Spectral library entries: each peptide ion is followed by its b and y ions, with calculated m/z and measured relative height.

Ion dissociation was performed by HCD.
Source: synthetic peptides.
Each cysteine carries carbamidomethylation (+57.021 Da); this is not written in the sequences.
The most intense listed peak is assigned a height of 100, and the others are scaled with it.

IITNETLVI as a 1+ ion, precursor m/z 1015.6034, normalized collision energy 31
227.175 36 b2+
231.170 11 y2+
328.223 33 b3+
442.266 16 b4+
571.309 60 b5+
672.356 100 b6+
785.440 32 b7+
884.509 16 b8+

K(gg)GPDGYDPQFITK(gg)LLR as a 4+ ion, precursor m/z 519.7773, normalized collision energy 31
175.119 12 y1+
256.627 2 b4++
285.138 1 b5++
288.203 14 y2+
300.167 13 b2+
322.216 4 y4++
366.669 4 b6++
372.740 10 y5++
397.219 1 b3+
401.287 16 y3+
410.584 14 y9+++
424.183 8 b7++
429.282 4 y6++
448.926 1 y10+++
502.816 4 y7++
512.246 13 b4+
536.738 1 b9++
566.846 3 y8++
569.268 34 b5+
610.273 2 b10++
615.372 100 y9++
643.425 10 y4+
672.885 16 y10++
732.331 15 b6+
744.473 28 y5+
754.417 1 y11++
782.928 2 y12++
840.441 1 y13++
847.358 14 b7+
857.557 16 y6+
1004.625 25 y7+
1072.469 1 b9+
1132.684 3 y8+
1229.736 1 y9+

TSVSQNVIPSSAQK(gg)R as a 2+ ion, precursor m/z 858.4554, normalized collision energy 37
175.119 7 y1+
189.087 3 b2+
288.155 2 b3+
375.187 2 b4+
417.257 2 y2+
545.315 1 y3+
616.353 2 y4+
617.289 3 b6+
703.385 3 y5+
716.357 4 b7+
790.417 3 y6+
887.469 100 y7+
1000.553 33 y8+
1099.622 11 y9+
1213.665 12 y10+
1341.723 3 y11+
1428.755 4 y12+

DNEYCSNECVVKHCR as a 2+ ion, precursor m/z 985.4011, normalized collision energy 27
175.119 19 y1+
230.077 24 b2+
335.150 43 y2+
359.120 67 b3+
472.209 100 y3+
522.183 14 b4+
600.303 76 y4+
699.372 38 y5+
724.813 33 y11++
798.440 14 y6+
806.345 52 y12++
870.866 24 y13++
927.888 67 y14++
958.471 29 y7+
1012.331 14 b8+
1201.557 19 y9+
1288.589 24 y10+
1448.619 14 y11+

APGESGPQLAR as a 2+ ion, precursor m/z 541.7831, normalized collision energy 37
169.097 11 b2+
175.119 12 y1+
226.119 12 b3+
246.156 8 y2+
292.679 4 y5++
321.190 1 y6++
355.161 5 b4+
359.240 7 y3+
487.299 2 y4+
506.265 28 y10++
584.352 20 y5+
641.373 33 y6+
728.405 62 y7+
857.448 23 y8+
914.469 100 y9+
1011.522 6 y10+

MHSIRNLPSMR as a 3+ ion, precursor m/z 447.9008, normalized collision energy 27
175.119 6 y1+
245.626 3 y4++
269.107 26 b2+
356.139 2 b3+
370.187 3 b6++
393.191 2 y3+
426.729 4 b7++
437.240 2 y7++
490.244 16 y4+
493.782 7 y8++
537.298 100 y9++
605.827 49 y10++
717.371 2 y6+

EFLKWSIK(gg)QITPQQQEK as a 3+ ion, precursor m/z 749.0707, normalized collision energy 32
147.113 11 y1+
276.155 3 y2+
277.118 24 b2+
379.196 8 y6++
390.202 4 b3+
404.214 6 y3+
518.297 5 b4+
532.273 11 y4+
660.331 6 y5+
671.360 4 y10++
704.377 6 b5+
757.384 100 y6+
791.409 10 b6+
858.432 62 y7+
904.493 13 b7+
921.499 5 b14++
928.505 7 y14++
971.516 25 y8+
985.047 6 y15++
1099.574 13 y9+
1146.631 6 b8+

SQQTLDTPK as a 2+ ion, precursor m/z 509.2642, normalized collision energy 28
147.113 2 y1+
216.098 76 b2+
244.166 18 y2+
344.156 10 b3+
345.213 15 y3+
401.719 5 y7++
445.204 4 b4+
460.240 12 y4+
465.748 3 y8++
573.324 16 y5+
673.315 2 b6+
674.372 49 y6+
774.363 1 b7+
802.430 100 y7+

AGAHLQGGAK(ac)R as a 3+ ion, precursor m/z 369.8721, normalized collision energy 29
129.066 14 b2+
175.119 24 y1+
208.634 6 y3++
237.145 6 y4++
265.656 1 y5++
337.162 15 b4+
345.224 32 y2+
416.262 25 y3+
450.246 9 b5+
454.757 36 y8++
473.283 31 y4+
490.275 6 y9++
518.786 34 y10++
530.305 100 y5+
658.363 58 y6+
692.347 4 b8+
771.447 56 y7+

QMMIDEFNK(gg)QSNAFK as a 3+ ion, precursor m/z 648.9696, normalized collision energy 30
147.113 51 y1+
183.113 4 y3++
260.106 24 b2+
294.181 48 y2+
365.218 25 y3+
391.147 16 b3+
468.749 29 y7++
479.261 27 y4+
525.770 24 y8++
566.293 99 y5+
599.304 42 y9++
619.258 4 b5+
626.278 6 b9++
663.826 17 y10++
694.352 100 y6+
721.339 83 y11++
777.881 42 y12++
843.401 26 y13++
936.490 45 y7+
1009.412 8 b8+
1050.533 39 y8+
1197.601 20 y9+
1326.644 4 y10+
1441.671 6 y11+

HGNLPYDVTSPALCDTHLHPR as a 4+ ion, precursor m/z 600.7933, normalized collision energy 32
175.119 8 y1+
195.088 6 b2+
260.137 16 b5++
272.172 35 y2+
309.131 12 b3+
380.714 7 y6++
399.182 14 b7++
409.231 22 y3+
422.215 82 b4+
438.228 2 y7++
439.556 29 y11+++
448.717 3 b8++
468.566 4 y12+++
499.241 9 b9++
518.243 11 y8++
519.267 6 b5+
535.272 2 y14+++
574.785 16 y9++
610.304 18 y10++
658.830 100 y11++
682.331 16 b6+
683.344 6 b13++
702.346 33 y12++
752.870 31 y13++
760.421 12 y6+
797.358 58 b7+
802.404 8 y14++
859.918 6 y15++
875.448 9 y7+
896.426 16 b8+
997.474 2 b9+
1035.479 16 y8+
1103.539 3 y19++
1148.563 7 y9+
1219.600 3 y10+
1316.653 5 y11+